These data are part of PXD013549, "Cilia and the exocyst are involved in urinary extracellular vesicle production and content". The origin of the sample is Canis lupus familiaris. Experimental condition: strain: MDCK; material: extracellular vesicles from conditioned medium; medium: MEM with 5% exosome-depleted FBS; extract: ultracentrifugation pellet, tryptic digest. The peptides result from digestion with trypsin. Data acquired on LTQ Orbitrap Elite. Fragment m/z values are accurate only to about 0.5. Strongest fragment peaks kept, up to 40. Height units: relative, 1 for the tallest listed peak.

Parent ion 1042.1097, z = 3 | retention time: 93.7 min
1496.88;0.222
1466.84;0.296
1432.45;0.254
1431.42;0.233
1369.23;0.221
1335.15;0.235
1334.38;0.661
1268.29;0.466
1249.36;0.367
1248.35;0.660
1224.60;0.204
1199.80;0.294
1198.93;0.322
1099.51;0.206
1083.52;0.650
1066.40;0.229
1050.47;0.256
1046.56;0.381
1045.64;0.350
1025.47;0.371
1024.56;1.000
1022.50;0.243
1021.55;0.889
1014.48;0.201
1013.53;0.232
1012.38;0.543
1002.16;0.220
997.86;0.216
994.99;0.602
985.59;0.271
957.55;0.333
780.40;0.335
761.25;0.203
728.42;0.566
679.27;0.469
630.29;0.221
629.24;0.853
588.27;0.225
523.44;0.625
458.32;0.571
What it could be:
- [Carbamidomethyl]-C[Carbamidomethyl]TAC[Carbamidomethyl]ELGYAGQYC[Carbamidomethyl]EQC[Carbamidomethyl]APGYVGNPSVR [toss-up, 40%]
Precursor neutral mass: 3123.307 Da
Peak labels:
y4 458.32
y6 629.24
y7 728.42
y10 1045.64
y10(2+) 523.44
y18(2+) 1021.55
b5 679.27
b8 1012.38
b9 1083.52
b12 1431.42
b20(2+) 1198.93
b21(2+) 1248.35
b23(2+) 1334.38
y11-17 1099.51
b26-18(2+) 1466.84
b22-18(2+) or b11 1268.29
y6 13C 630.29
b8 13C 1013.53
b12 13C 1432.45